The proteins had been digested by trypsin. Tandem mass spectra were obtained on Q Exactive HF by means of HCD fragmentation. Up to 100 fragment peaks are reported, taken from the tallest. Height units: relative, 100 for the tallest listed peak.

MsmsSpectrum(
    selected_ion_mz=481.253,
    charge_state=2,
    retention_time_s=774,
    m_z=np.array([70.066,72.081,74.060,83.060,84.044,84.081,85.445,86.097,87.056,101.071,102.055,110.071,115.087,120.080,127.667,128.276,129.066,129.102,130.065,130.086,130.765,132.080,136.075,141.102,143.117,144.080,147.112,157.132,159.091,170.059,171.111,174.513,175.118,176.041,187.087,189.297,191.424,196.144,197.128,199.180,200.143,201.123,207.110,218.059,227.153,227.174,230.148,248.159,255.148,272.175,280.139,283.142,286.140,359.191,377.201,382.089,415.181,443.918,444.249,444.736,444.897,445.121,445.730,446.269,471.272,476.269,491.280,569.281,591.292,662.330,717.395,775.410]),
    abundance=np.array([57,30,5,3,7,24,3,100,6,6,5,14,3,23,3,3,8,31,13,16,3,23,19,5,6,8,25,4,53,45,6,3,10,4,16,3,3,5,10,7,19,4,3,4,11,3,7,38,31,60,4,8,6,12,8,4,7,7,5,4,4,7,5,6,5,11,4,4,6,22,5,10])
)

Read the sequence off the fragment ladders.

A precursor at m/z 481.253 with charge 2+ means a neutral mass of 960.491 Da.

Stepping through the y ions from the C-terminus, beginning from water plus a proton (19.018):
y1 147.112: +128.094 = K
y2 248.159: +101.047 = T
y3 377.201: +129.042 = E
y4 476.269: +99.068 = V
y5 591.292: +115.023 = D
y6 662.330: +71.038 = A
y7 775.410: +113.080 = L/I
The gap from the last y ion to the whole peptide (MH+) is 186.09, which corresponds to W

Calculated mass 960.492 Da; matched peptide WIADVETK. These steps cannot tell L from I.

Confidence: 99%
Matched peaks:
y1: 147.112
y2: 248.159
y3: 377.201
y4: 476.269
y5: 591.292
y6: 662.330
y7: 775.410
y1-18: 129.102
y1-17: 130.086
y2-18: 230.148
y3-18: 359.191
a2: 272.175
ADV internal: 286.140
ADVE internal: 415.181
imm. V: 72.081
imm. T: 74.060
imm. E-18: 84.044
imm. K-17: 84.081
imm. L/I: 86.097
imm. E: 102.055
imm. W: 159.091